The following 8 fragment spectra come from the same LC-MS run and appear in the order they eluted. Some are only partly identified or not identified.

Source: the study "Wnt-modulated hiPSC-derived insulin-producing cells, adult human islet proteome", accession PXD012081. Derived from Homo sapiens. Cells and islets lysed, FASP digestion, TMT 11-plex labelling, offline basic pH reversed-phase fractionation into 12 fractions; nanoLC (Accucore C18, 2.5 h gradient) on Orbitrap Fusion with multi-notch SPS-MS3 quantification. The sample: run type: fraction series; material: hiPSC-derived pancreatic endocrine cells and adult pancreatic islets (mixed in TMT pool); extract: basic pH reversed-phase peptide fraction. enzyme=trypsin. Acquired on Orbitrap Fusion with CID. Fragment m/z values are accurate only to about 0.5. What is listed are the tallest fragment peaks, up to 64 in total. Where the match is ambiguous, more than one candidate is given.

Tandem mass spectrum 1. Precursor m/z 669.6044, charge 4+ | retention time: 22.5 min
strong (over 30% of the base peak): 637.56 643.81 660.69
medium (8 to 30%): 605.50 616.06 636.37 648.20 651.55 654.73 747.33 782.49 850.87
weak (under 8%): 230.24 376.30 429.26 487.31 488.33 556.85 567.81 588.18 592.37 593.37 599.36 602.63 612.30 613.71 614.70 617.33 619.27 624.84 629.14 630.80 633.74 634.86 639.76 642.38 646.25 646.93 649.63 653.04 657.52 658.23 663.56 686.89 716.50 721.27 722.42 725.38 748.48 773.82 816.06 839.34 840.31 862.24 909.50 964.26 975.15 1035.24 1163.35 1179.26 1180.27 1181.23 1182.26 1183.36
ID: (tmt)-TQEQC(cam)VHNETK(tmt)N(deam)ELEK(tmt)
P(correct): 70%
Measured neutral mass: 2674.388 Da
Annotated peaks:
  376.30 y1+ +K(tmt)
  747.33 y4+ +ELE
  660.69 y7++ +TK(tmt)N(deam)
  725.38 y8++ +E
  850.87 y10++ +HN
  588.18 b3+ +(tmt)-TQE
  643.81 b12+++
  487.31 y2-H2O+
  648.20 y12-H2O+++
  605.50 b11+++ or b8-NH3++
  782.49 y9++ or y15+++
  748.48 y4+ iso1

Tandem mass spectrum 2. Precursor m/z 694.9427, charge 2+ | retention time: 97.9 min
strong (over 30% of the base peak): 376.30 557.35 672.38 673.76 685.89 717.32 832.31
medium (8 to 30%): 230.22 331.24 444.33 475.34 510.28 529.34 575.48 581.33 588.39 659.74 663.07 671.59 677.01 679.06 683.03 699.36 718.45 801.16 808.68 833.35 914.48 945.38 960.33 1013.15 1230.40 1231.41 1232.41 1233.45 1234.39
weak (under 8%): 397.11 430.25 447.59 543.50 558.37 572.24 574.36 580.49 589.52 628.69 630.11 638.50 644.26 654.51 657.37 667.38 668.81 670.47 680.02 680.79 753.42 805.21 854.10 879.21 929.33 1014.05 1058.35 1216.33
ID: (tmt)-TLIN(deam)ELVK(tmt)
P(correct): 99%
Chemical formula: C58[13C]8H115N11[15N]2O18
Theoretical neutral mass: 1387.8692 Da
From protein: Cytoplasmic dynein 1 heavy chain 1 (DYNC1H1, Q14204)
Measured neutral mass: 1387.871 Da
Annotated peaks:
  376.30 y1+ +K(tmt)
  475.34 y2+ +V
  588.39 y3+ +L
  717.32 y4+ +E
  832.31 y5+ +N(deam)
  945.38 y6+ +I
  331.24 b1+ +(tmt)-T
  444.33 b2+ +L
  557.35 b3+ +I
  672.38 b4+ +N(deam)
  914.48 b6+ +EL
  699.36 y4-H2O+
  654.51 b4-H2O+
  529.34 a3+
  685.89 precursor-H2O++
  558.37 b3+ iso1
  589.52 y3+ iso1
  718.45 y4+ iso1
  833.35 y5+ iso1

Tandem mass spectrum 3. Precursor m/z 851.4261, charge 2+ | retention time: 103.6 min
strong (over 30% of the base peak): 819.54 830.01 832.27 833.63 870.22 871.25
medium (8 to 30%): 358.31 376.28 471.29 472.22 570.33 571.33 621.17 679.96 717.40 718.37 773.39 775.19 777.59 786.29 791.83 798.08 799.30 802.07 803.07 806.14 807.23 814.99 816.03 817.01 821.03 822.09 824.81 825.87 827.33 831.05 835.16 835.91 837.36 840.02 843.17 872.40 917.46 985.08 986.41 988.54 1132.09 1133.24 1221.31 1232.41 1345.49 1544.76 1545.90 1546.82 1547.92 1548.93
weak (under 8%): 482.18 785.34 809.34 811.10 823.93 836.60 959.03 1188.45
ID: (tmt)-GAIVFN(deam)ATSEFC(cam)R
P(correct): 99%
Chemical formula: C72[13C]4H117N18[15N]O23S
Theoretical neutral mass: 1700.8395 Da
From protein: U4/U6.U5 tri-snRNP-associated protein 1 (SART1, O43290)
Measured neutral mass: 1700.838 Da
Annotated peaks:
  482.18 y3+ +FC(cam)R
  870.22 y7+
  358.31 b2+ +(tmt)-GA
  471.29 b3+ +I
  570.33 b4+ +V
  717.40 b5+ +F
  832.27 b6+ +N(deam)
  986.41 b8-H2O+

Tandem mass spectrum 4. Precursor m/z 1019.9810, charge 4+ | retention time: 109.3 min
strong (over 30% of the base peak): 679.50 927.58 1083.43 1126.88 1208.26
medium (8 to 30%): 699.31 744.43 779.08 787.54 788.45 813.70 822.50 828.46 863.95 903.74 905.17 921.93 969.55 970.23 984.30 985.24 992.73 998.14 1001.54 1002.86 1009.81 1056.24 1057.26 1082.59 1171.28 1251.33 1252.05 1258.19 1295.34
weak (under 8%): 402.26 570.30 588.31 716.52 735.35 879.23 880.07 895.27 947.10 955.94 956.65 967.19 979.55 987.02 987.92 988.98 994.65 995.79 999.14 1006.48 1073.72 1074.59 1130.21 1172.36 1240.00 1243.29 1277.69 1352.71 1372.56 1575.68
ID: (tmt)-ATPAEEVEDSNDSSYSEPPDVQQQLNHYQSAALAR selected as M+1
P(correct): 95%
Chemical formula: C169[13C]4H264N47[15N]O66
Theoretical neutral mass: 4074.8882 Da
From protein: Zinc finger protein 462 (ZNF462, Q96JM2)
Measured neutral mass: 4075.895 Da (M+1 peak)
Annotated peaks:
  588.31 y6+
  879.23 y8+ +YQ
  970.23 y17++
  679.50 y18+++ +P
  1208.26 y21++ +YSE
  1252.05 y22++ +S
  1295.34 y23++ +S
  1352.71 y24++ +D
  402.26 b2+ +(tmt)-AT
  699.31 b5+ +PAE
  828.46 b6+ +E
  927.58 b7+ +V
  1056.24 b8+ +E
  1171.28 b9+ +D
  1372.56 b11+ +SN
  744.43 b12++ +D
  863.95 y23+++ or y15++
  1083.43 y19++ or y29+++
  1126.88 y20++ or y30+++
  880.07 y8+ iso1
  1057.26 b8+ iso1
  1172.36 b9+ iso1

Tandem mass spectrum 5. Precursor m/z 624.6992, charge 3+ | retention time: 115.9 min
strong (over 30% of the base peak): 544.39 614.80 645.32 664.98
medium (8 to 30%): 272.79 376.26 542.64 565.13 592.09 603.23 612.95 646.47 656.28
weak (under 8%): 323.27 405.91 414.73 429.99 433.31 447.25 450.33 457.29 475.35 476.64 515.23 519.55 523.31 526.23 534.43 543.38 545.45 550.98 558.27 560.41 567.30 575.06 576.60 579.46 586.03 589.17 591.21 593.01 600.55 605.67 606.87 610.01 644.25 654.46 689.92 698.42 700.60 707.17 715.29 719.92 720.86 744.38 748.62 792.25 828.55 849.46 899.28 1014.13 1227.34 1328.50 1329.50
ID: (tmt)-DGVLTLAN(deam)NVTPAK(tmt)
P(correct): 65%
Next best: (tmt)-DGVLTLANN(deam)VTPAK(tmt) - 35%
Same sequence; the site is what is uncertain.
From protein: Microtubule-associated protein 4 (MAP4, P27816)
Measured neutral mass: 1871.076 Da
Annotated peaks for the leading candidate:
  376.26 y1+ +K(tmt)
  447.25 y2+ +A
  544.39 y3+ +P
  272.79 y3++
  645.32 y4+ +T
  323.27 y4++
  579.46 y9++
  828.55 b6+
  450.33 b7++ +A
  565.13 b9++ +N(deam)N
  614.80 b10++ +V
  664.98 b11++ +T
  656.28 b11-H2O++ or b11-NH3++
  545.45 y3+ iso1
  646.47 y4+ iso1

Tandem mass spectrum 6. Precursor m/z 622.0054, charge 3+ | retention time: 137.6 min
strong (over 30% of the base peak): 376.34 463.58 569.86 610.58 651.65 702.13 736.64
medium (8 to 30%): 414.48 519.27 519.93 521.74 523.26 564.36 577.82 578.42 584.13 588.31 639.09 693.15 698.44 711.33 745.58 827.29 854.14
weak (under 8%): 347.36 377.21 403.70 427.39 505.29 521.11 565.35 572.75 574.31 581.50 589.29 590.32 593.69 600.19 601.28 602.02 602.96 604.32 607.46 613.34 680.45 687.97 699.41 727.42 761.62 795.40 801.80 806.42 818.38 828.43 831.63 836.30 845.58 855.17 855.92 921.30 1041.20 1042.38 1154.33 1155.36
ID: no reliable match
Measured neutral mass: 1862.994 Da

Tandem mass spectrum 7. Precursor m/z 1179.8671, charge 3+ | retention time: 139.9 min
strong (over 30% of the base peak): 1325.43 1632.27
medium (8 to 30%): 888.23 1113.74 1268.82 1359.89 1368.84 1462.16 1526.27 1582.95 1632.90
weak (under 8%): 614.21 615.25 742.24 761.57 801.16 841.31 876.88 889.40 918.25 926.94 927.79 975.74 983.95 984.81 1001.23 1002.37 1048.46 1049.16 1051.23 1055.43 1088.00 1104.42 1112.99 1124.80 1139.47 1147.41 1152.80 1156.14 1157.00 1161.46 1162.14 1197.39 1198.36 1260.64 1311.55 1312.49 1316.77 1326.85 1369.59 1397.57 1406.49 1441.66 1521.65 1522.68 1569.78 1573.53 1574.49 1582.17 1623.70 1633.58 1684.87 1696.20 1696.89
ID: (tmt)-GNSYQMMDHLDC(cam)ATN(deam)EENPVISGEQIVQQ
P(correct): 65%
Next best: (tmt)-GNSYQMMDHLDC(cam)ATNEEN(deam)PVISGEQIVQQ - 25%
Same sequence; the site is what is uncertain.
From protein: Signal peptide peptidase-like 2A (SPPL2A, Q8TCT8)
Measured neutral mass: 3536.579 Da
Annotated peaks for the leading candidate:
  888.23 y8+
  1001.23 y9+ +I
  1197.39 y11+ +PV
  1311.55 y12+ +N
  1406.49 b10+
  1521.65 b11+ +D
  876.88 b13++ +C(cam)A
  984.81 b15++ +TN(deam)
  1049.16 b16++ +E
  1113.74 b17++ +E
  1268.82 b20++ +NPV
  1325.43 b21++ +I
  1368.84 b22++ +S
  1397.57 b23++ +G
  1462.16 b24++ +E
  1526.27 b25++ +Q
  1582.95 b26++ +I
  1632.27 b27++ +V
  1696.20 b28++ +Q
  1359.89 b22-H2O++
  889.40 y8+ iso1
  1002.37 y9+ iso1
  1198.36 y11+ iso1
  1312.49 y12+ iso1
  1522.68 b11+ iso1

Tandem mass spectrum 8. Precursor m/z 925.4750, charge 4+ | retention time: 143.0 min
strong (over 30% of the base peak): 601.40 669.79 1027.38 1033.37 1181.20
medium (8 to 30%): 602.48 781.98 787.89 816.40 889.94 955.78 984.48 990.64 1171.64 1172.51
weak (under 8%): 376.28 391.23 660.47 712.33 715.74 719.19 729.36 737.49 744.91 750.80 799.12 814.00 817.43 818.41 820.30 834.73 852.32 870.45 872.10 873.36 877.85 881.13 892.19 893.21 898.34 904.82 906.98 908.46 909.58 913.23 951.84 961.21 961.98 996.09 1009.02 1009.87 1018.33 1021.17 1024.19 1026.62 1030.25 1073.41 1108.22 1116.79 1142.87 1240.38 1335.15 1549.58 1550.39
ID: (tmt)-VC(cam)EYVGTLEHNHFSDGASQPPLTISQPQK(tmt) selected as M+1
P(correct): 99%
Chemical formula: C157[13C]8H255N41[15N]2O51S
Theoretical neutral mass: 3696.8612 Da
From protein: Brefeldin A-inhibited guanine nucleotide-exchange protein 3 (ARFGEF3, Q5TH69)
Measured neutral mass: 3697.871 Da (M+1 peak)
Annotated peaks:
  376.28 y1+ +K(tmt)
  601.40 y3+ +PQ
  729.36 y4+ +Q
  816.40 y5+ +S
  669.79 y10++
  908.46 b13++
  1073.41 b17++
  1181.20 b19++ +SQ
  787.89 b19+++
  990.64 b25+++
  1033.37 b26+++ +Q
  889.94 y15-NH3++ or y15-H2O++
  955.78 b24-H2O+++ or b24-NH3+++
  1027.38 b26-H2O+++ or y26+++
  1172.51 b19-NH3++ or b19-H2O++
  602.48 y3+ iso1
  817.43 y5+ iso1